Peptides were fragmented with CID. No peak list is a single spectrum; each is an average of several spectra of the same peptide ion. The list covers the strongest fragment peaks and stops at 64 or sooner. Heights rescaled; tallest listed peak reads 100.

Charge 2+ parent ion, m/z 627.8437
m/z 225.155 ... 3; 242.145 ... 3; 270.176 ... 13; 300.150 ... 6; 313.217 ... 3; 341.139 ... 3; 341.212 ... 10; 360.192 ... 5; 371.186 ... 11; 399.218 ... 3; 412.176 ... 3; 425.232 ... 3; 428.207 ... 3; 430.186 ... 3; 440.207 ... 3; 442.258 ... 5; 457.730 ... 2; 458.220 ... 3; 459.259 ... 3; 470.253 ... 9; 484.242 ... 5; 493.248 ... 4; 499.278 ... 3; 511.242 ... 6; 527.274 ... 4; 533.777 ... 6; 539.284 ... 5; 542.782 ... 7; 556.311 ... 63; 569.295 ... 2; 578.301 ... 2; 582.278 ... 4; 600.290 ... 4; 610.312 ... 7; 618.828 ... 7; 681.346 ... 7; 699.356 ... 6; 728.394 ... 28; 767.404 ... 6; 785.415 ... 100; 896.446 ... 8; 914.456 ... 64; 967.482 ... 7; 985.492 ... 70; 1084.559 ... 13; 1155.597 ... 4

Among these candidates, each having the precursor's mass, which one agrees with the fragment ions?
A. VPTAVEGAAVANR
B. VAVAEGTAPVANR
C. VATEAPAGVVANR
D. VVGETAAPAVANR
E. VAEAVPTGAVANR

B. Match counts for b and y ions: 4 for A, 18 for B, 7 for C, 4 for D and 10 for E.

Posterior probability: 99%
Peak assignments: 242.145 (int(AVA)); 270.176 (b3); 300.150 (int(VAE)); 313.217 (a4); 341.212 (b4); 360.192 (y3); 371.186 (int(AVAE)); 442.258 (a5); 457.730 (y9 2+); 459.259 (y4); 470.253 (b5); 484.242 (y10-H2O 2+); 493.248 (y10 2+); 499.278 (a6); 527.274 (b6); 533.777 (y11-H2O 2+); 539.284 (y5-NH3); 542.782 (y11 2+); 556.311 (y5); 569.295 (y12-H2O 2+); 578.301 (y12 2+); 610.312 (b7-H2O); 618.828 (prec-H2O 2+); 681.346 (b8-H2O); 699.356 (b8); 728.394 (y7); 767.404 (y8-H2O); 785.415 (y8); 896.446 (y9-H2O); 914.456 (y9); 967.482 (y10-H2O); 985.492 (y10); 1084.559 (y11); 1155.597 (y12)